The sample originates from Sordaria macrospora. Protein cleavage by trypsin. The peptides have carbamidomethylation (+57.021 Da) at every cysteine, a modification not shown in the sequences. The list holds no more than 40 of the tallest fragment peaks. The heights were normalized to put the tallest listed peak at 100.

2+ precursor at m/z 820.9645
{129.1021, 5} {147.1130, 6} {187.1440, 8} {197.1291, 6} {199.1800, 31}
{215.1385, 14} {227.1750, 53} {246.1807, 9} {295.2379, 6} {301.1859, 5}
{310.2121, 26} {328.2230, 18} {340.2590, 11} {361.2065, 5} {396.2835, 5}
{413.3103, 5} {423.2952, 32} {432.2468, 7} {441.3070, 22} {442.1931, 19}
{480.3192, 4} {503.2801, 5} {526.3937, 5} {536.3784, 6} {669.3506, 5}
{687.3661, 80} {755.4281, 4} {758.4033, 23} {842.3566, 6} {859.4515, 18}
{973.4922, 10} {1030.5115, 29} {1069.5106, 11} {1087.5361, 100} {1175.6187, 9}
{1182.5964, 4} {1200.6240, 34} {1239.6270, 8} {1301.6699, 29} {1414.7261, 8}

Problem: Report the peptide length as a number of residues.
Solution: 17 residues long.

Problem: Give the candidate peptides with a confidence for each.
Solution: LLLTLGGNTAPSAADVK
How sure: 99%

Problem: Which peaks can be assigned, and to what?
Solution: 129.1021 -> y1-H2O, 147.1130 -> y1, 187.1440 -> int. LT-CO, 197.1291 -> int. LT-H2O, 199.1800 -> a2, 215.1385 -> int. LT, 227.1750 -> b2, 246.1807 -> y2, 310.2121 -> int. LLT-H2O, 328.2230 -> int. LLT, 340.2590 -> b3, 361.2065 -> y3, 413.3103 -> a4, 423.2952 -> b4-H2O, 432.2468 -> y4, 441.3070 -> b4, 442.1931 -> int. PSAAD, 503.2801 -> y5, 536.3784 -> b5-H2O, 669.3506 -> y7-H2O, 687.3661 -> y7, 758.4033 -> y8, 859.4515 -> y9, 973.4922 -> y10, 1030.5115 -> y11, 1087.5361 -> y12, 1200.6240 -> y13, 1301.6699 -> y14

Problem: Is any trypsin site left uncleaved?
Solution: Count: 0.

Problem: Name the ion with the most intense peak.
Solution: m/z 1087.5361 corresponds to y12, i.e. the last 12 residues (GGNTAPSAADVK), charge 1+.